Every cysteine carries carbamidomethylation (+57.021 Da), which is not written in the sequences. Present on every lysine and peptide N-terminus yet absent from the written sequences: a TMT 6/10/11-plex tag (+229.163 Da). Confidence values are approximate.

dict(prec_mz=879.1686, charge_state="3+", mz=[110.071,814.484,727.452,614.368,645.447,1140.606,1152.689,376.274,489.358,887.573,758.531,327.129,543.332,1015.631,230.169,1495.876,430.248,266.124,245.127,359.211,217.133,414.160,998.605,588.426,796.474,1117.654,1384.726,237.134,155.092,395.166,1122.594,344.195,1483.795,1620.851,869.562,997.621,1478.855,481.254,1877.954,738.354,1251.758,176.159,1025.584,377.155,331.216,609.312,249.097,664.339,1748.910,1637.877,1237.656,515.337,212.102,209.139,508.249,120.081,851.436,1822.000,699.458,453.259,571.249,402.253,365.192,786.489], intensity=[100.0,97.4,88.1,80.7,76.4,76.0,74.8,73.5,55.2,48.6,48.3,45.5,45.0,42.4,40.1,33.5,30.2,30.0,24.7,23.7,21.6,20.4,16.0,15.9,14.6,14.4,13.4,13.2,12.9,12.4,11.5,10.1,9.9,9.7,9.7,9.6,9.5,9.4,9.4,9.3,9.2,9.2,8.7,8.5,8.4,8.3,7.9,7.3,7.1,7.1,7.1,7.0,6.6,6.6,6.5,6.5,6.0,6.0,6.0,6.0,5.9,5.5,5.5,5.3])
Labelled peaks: 110.071 (immonium H) | 120.081 (immonium F) | 209.139 (internal-VH-CO) | 212.102 (internal-PN) | 217.133 (internal-PF-CO) | 230.169 (intact tag) | 237.134 (internal-VH) | 245.127 (internal-PF) | 266.124 (internal-HQ) | 327.129 (internal-PND) | 331.216 (a1) | 344.195 (internal-PFV) | 359.211 (b1) | 365.192 (internal-VHQ) | 376.274 (y1) | 377.155 (internal-HQE-H2O) | 395.166 (internal-HQE) | 402.253 (a2) | 414.160 (internal-SPND) | 430.248 (b2) | 481.254 (internal-PFVH) | 489.358 (y2) | 508.249 (internal-HQEL) | 515.337 (a3) | 543.332 (b3) | 571.249 (internal-PNDPF) | 588.426 (y3) | 609.312 (internal-PFVHQ) | 614.368 (b4) | 645.447 (y4) | 699.458 (a5) | 727.452 (b5) | 738.354 (internal-PFVHQE) | 758.531 (y5) | 786.489 (a6) | 796.474 (b6-H2O) | 814.484 (b6) | 869.562 (y6-H2O) | 887.573 (y6) | 997.621 (y7-H2O) | 998.605 (y7-NH3) | 1015.631 (y7) | 1025.584 (b8) | 1122.594 (b9-H2O) | 1140.606 (b9) | 1152.689 (y8) | 1237.656 (b10) | 1251.758 (y9) | 1384.726 (b11) | 1478.855 (y11-NH3) | 1483.795 (b12) | 1495.876 (y11) | 1620.851 (b13) | 1748.910 (b14) | 1822.000 (y14) | 1877.954 (b15)
Proposed sequence: EALALSPNDPFVHQELGVIK
Match confidence: 99%
Modifications: only the fixed ones
Formula: C115[13C]8H197N27[15N]2O34
Error: +2.0 ppm
Explained intensity: 95%
Backbone bonds with an ion: 18 of 19
Protein: Cell division cycle protein 16 homolog (NEMVEDRAFT_v1g181564, A7RT01)
Residues: 389-408
Protein's organism: Nematostella vectensis
Residues whose order the peaks leave open: P7-N8

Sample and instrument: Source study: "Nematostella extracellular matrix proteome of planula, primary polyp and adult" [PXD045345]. The material is from Nematostella vectensis. Conditions of this sample: material: decellularized mesoglea (extracellular matrix). Protease used: trypsin. Acquisition was done on Q Exactive.